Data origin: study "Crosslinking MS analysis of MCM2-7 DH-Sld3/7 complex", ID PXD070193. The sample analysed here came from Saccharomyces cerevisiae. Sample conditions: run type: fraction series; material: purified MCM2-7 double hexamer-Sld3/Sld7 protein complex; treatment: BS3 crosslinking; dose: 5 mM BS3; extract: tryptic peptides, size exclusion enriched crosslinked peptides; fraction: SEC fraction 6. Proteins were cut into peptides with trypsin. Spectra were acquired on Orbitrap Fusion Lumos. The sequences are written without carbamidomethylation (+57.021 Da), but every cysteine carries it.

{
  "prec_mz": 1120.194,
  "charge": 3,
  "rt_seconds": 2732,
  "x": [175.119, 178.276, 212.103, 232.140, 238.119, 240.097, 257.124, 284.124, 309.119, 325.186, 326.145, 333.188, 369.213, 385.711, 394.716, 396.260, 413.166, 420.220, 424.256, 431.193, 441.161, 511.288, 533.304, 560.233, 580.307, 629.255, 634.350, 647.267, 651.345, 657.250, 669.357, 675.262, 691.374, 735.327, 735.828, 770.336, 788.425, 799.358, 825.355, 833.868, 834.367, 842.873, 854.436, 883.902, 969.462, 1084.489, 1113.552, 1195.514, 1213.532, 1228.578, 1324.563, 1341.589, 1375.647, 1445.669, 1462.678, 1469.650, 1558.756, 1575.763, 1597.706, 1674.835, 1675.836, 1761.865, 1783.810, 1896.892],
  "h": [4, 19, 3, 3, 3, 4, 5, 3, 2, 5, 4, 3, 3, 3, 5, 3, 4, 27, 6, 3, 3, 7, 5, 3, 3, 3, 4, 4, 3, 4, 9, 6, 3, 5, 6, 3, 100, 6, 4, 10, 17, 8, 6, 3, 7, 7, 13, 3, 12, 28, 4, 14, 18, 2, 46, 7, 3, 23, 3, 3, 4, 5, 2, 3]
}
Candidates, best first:
1) LPNVSSAGQDDEQQQSVISFDN[Ammonia-loss]VEPGTISTGR, probability 70%
Marked peaks:
175.119	y1
212.103	internal-PN
232.140	y2
257.124	internal-QQ
284.124	internal-EPG
325.186	b3
333.188	y3
369.213	internal-PGTI
385.711	y8-18^2+
394.716	y8^2+
396.260	a4
420.220	y4
424.256	b4
441.161	internal-DN[Ammonia-loss]VE
511.288	b5
533.304	y5
580.307	b6-18
634.350	y6
651.345	b7-18
669.357	b7
691.374	y7
788.425	y8
854.436	b9
969.462	b10
1084.489	b11
1113.552	y11
1195.514	b12-18
1213.532	b12
1228.578	y12
1324.563	b13-17
1341.589	b13
1375.647	y13
1462.678	y14
1469.650	b14
1575.763	y15
1597.706	b15
1674.835	y16
1675.836	y16 isotope
1761.865	y17
1783.810	b17
1896.892	b18